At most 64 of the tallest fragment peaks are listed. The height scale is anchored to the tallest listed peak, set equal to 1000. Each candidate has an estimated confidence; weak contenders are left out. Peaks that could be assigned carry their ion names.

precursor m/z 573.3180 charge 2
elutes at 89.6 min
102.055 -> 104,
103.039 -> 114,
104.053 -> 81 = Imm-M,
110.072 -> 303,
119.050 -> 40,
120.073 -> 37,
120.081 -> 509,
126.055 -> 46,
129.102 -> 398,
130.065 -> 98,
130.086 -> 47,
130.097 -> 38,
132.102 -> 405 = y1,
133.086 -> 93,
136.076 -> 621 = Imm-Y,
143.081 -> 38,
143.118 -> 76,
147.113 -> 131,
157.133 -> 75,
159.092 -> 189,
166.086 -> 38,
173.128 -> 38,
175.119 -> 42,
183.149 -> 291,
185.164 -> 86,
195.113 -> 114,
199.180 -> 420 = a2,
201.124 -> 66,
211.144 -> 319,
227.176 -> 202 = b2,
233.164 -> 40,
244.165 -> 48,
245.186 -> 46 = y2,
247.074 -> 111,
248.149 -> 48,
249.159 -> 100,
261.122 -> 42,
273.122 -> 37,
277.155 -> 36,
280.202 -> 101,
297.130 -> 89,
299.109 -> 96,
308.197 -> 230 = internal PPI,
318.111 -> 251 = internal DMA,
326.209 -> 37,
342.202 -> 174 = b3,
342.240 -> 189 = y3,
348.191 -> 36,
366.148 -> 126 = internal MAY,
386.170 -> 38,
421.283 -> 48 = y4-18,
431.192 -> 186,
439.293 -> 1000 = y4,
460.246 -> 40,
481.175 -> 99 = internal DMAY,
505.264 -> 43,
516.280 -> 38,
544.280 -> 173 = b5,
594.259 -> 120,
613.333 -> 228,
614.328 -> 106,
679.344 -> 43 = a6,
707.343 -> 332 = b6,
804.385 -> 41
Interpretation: LLDMAYPPII (0.99)
Mods: none; Formula: C55H88N10O14S; Calculated mass: 1144.6202 Da; Precursor mass error: +1.1 ppm; From protein: FACT complex subunit spt16 (dre4, Q8IRG6); Position in protein: 239-248; Neutral mass: 1144.621 Da; Order not shown by the fragments: M4-A5

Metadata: Taxon: Drosophila melanogaster. The enzyme used for digestion was trypsin. The instrument in this experiment was Q Exactive; ions were fragmented by HCD.